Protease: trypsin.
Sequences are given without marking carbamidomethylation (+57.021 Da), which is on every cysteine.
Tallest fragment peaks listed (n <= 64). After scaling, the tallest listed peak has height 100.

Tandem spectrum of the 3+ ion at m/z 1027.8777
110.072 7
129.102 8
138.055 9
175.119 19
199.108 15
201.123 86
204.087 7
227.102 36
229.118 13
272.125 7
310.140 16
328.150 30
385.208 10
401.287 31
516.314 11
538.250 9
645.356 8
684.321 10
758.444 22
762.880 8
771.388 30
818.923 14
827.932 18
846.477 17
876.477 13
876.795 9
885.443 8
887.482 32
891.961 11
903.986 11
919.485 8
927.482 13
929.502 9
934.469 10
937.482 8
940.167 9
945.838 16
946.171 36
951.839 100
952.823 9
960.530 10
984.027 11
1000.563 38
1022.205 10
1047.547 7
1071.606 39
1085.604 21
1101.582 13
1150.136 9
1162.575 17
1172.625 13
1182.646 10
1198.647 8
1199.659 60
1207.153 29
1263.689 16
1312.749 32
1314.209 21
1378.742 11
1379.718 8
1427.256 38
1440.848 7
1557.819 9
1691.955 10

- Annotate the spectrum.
  175.119,y1 +R
401.287,y3 +LL
516.314,y4 +D
645.356,y5 +E
758.444,y6 +L
887.482,y7 +E
1000.563,y8 +I
1071.606,y9 +A
1199.659,y10 +Q
1312.749,y11 +I
1440.848,y12 +K
1691.955,y14 +HN
846.477,y14(2+)
903.986,y15(2+) +D
960.530,y16(2+) +L
1085.604,y18(2+) +LH
1150.136,y19(2+) +E
1207.153,y20(2+) +N
1263.689,y21(2+) +L
1314.209,y22(2+) +T
1378.742,y23(2+) +E
1427.256,y24(2+) +P
951.839,y24(3+)
229.118,b2 +DL
1162.575,b10
885.443,b15(2+)
1182.646,y10-NH3
1198.647,y20-NH3(2+)
538.250,b5-H2O
201.123,a2
1022.205,p-NH3(3+)
199.108,int(PE-CO)
227.102,int(PE)
310.140,int(PET-H2O)
328.150,int(PET)
684.321,int(PETLNE)
110.072,H immonium

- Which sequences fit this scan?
  DLPETLNELHLDHNKIQAIELEDLLR, probability 99%